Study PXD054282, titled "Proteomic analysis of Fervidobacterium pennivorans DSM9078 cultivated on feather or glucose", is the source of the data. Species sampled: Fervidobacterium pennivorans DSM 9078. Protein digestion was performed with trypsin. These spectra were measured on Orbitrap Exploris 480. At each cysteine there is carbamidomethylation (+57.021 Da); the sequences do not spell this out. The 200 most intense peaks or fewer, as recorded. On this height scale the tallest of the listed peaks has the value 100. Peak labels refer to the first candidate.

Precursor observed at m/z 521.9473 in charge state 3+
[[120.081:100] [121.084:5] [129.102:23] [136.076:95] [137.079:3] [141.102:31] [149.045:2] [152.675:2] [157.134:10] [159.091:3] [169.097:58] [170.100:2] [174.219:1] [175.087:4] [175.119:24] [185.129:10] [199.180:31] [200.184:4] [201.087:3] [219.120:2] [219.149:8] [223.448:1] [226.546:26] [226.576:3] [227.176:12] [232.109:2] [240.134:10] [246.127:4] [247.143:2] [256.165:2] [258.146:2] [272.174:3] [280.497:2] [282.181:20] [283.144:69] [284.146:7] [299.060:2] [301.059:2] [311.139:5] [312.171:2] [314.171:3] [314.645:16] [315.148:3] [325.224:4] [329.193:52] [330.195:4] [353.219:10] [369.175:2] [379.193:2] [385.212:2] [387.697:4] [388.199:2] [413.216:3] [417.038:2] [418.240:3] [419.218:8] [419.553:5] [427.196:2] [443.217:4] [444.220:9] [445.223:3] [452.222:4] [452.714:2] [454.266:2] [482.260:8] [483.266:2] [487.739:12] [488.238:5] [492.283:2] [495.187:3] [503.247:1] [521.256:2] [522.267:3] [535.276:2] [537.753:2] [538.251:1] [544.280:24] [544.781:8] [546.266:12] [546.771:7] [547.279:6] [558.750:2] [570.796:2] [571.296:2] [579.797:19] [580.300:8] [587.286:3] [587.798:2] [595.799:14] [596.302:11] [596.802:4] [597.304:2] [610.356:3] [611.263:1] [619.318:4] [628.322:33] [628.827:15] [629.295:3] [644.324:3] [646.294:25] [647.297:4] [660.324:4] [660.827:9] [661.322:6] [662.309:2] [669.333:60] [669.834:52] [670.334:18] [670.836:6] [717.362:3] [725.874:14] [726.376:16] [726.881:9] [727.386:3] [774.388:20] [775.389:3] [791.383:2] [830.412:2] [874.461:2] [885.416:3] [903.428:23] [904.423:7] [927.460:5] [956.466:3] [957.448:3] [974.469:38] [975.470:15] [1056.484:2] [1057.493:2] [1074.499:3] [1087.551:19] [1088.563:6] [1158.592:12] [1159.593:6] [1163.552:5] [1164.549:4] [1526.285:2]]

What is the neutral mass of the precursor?
Multiplying (m/z − 1.00728) by 3 gives a neutral mass of 1562.820 Da.

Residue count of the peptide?
The peptide has 12 residues.

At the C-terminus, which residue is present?
Arginine, symbol R.

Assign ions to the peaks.
120.081 → Imm-F
121.084 → Imm-F M+1
159.091 → Imm-W
175.119 → y1+
199.180 → a2+
200.184 → a2+ M+1
227.176 → b2+
418.240 → y3+
537.753 → y8-NH3++
538.251 → y8-NH3++ M+1
546.266 → y8++
546.771 → y8++ M+1
587.286 → y9-NH3++
595.799 → y9++
596.302 → y9++ M+1
596.802 → y9++ M+2
597.304 → y9++ M+3
660.324 → y10-H2O++
662.309 → y5+
669.333 → y10++
669.834 → y10++ M+1
670.334 → y10++ M+2
670.836 → y10++ M+3
717.362 → y11-NH3++
725.874 → y11++
726.376 → y11++ M+1
726.881 → y11++ M+2
727.386 → y11++ M+3
1074.499 → y8-NH3+

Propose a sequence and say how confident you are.
LLFVSWRDEKDR (99%)

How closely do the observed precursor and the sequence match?
Calculated m/z 521.9475 implies an error of -0.3 ppm.

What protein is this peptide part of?
Dipeptidyl aminopeptidase/acylaminoacyl peptidase (Ferpe_1527, H9UDK2), residues 75 to 86.